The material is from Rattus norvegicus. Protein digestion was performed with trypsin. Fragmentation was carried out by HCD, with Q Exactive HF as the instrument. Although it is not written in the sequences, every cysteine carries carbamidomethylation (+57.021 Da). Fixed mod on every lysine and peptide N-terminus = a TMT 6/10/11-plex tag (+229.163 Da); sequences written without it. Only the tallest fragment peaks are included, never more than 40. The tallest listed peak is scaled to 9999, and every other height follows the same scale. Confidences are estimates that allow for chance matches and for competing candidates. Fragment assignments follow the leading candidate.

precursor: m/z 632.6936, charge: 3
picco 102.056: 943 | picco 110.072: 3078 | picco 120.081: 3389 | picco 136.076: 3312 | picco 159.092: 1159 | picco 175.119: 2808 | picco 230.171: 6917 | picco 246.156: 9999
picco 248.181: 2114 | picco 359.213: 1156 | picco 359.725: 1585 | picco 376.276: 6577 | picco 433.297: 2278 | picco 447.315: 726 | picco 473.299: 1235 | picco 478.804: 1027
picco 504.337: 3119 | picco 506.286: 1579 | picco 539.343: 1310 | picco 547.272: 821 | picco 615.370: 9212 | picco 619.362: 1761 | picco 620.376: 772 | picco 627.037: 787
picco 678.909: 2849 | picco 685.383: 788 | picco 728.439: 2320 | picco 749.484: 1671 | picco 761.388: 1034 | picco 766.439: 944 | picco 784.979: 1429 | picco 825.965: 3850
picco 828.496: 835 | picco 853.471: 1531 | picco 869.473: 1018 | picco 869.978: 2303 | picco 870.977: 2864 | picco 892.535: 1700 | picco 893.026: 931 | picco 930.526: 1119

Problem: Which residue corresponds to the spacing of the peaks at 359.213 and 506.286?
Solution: The residue mass of phenylalanine (F) is 147.068, which matches the gap of 147.073.

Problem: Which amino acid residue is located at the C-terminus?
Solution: Arginine (R).

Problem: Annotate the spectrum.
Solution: 102.056 is imm E; 120.081 is imm F; 175.119 is y1; 230.171 is whole tag; 246.156 is y2; 359.213 is b1; 359.725 is y4^2+; 506.286 is b2; 619.362 is b3; 766.439 is b4; 825.965 is b10^2+; 853.471 is b5; 930.526 is y6

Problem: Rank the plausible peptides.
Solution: EFLFSLPDKDAR
Assignment confidence: 99%

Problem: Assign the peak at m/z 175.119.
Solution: m/z 175.119 corresponds to y1, i.e. the last residue (R), charge 1+.

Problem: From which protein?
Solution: ATPase family AAA domain-containing protein 2 (Atad2, A0A8I5ZNS1), residues 578 to 589.

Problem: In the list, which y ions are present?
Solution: y1, y2, y4 and y6.